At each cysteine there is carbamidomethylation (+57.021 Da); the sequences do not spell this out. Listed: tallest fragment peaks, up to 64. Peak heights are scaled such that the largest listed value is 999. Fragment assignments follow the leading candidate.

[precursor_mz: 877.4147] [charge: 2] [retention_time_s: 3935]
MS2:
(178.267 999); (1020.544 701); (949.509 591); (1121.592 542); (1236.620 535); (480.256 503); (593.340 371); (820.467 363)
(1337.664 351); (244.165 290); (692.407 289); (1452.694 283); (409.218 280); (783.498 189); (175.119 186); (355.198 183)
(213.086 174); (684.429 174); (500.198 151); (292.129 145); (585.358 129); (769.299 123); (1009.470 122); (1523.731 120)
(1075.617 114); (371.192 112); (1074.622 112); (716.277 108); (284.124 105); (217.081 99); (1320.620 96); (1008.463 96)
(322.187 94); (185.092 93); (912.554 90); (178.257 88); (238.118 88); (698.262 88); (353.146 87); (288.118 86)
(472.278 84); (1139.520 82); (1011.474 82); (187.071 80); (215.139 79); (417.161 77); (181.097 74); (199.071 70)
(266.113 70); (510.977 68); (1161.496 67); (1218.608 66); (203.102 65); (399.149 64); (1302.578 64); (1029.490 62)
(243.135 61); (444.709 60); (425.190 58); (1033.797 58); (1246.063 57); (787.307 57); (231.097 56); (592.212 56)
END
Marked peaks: 175.119 y1, 322.187 y2, 409.218 y3, 480.256 y4, 593.340 y5, 692.407 y6, 820.467 y7, 949.509 y8, 1020.544 y9, 1121.592 y10, 1236.620 y11, 1337.664 y12, 1452.694 y13, 1523.731 y14, 231.097 b2, 417.161 b4, 1161.496 b11, 1218.608 y11-18, 213.086 b2-18, 284.124 b3-18, 399.149 b4-18, 500.198 b5-18, 716.277 b7-18, 787.307 b8-18, 203.102 a2, 187.071 int AD, 199.071 int DT-18, 217.081 int DT, 288.118 int TAD
Candidate: ETADTDTAEQVIASFR [confident, 99%]
Mods: none | Calculated mass: 1752.8166 Da | Precursor mass error: -1.0 ppm | Matched intensity: 60% | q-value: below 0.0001 | Protein: F-actin cross-linking protein (ACTN2, A0A2I3MJZ3) | Measured neutral mass: 1752.815 Da | Stretches of unproven order: E1-T2

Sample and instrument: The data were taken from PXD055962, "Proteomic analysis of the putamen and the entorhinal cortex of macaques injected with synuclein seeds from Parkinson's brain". Sample conditions: organism: Papio (baboon). Digestion was done with trypsin. Instrument = Orbitrap Fusion Lumos; fragmentation = HCD.